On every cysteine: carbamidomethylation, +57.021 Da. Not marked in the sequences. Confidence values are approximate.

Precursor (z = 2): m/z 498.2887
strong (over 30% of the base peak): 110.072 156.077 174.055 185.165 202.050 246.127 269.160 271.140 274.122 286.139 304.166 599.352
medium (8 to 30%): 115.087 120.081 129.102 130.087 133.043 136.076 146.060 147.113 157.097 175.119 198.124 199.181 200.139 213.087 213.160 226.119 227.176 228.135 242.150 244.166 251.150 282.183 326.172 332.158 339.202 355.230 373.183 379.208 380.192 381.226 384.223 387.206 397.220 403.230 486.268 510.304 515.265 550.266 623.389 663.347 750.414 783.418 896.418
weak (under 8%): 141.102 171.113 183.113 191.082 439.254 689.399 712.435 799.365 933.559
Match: IVCLIQLH
Probability correct: 99%
Calculated monoisotopic mass: 994.5634 Da; Explained intensity: 36%; Cleavages seen: 6 of 7; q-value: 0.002; Observed mass: 994.563 Da; Cleavage: one end was not made by the enzyme; Order not fixed by the main ion series: I1-V2
Assignments:
110.072 → imm. H
133.043 → imm. C(cam)
156.077 → y1+
185.165 → a2+
213.160 → b2+
251.150 → y2-H2O+
269.160 → y2+
379.208 → y3-H2O+
380.192 → y3-NH3+
387.206 → internal CLI
397.220 → y3+
486.268 → b4+
510.304 → y4+
515.265 → internal CLIQ
599.352 → b5+
623.389 → y5+
783.418 → y6+

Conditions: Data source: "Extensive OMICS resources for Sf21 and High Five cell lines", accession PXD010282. The study's record names Spodoptera frugiperda and Trichoplusia ni. Sample details: strain: Sf21; material: cells; extract: tryptic peptides, high pH reversed-phase prefractionated; method: MaxQuant Andromeda peak list, HCD FTMS. The proteins were cleaved with trypsin. Fragment m/z values are singly charged equivalents where a charge could be assigned, and as recorded otherwise.